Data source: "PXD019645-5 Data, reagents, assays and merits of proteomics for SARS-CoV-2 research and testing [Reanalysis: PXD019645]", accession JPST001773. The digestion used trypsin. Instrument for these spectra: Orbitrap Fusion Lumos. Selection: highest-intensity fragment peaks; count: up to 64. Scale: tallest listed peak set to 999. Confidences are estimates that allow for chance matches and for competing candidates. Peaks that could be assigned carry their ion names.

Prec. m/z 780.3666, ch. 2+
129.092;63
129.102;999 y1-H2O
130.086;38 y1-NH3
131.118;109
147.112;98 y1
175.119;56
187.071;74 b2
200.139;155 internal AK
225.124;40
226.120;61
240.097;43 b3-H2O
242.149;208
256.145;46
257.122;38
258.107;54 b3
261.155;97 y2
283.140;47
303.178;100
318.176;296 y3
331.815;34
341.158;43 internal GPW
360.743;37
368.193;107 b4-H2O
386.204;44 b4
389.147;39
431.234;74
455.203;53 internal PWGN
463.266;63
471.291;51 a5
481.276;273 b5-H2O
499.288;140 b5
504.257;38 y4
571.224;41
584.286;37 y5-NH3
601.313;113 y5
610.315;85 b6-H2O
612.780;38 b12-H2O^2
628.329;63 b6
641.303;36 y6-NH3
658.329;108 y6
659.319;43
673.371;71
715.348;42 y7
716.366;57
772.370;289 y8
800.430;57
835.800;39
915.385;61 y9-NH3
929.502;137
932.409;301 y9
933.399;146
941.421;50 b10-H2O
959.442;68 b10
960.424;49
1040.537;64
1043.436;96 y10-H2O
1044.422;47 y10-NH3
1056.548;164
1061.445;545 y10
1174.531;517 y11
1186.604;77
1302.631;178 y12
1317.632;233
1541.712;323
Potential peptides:
#1 EGAKLEC(cam)GGGPWGNK (99%)
Modified residues: carbamidomethylation on C7
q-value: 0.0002
Measured neutral mass: 1558.719 Da
Order not fixed by the main ion series: E1-G2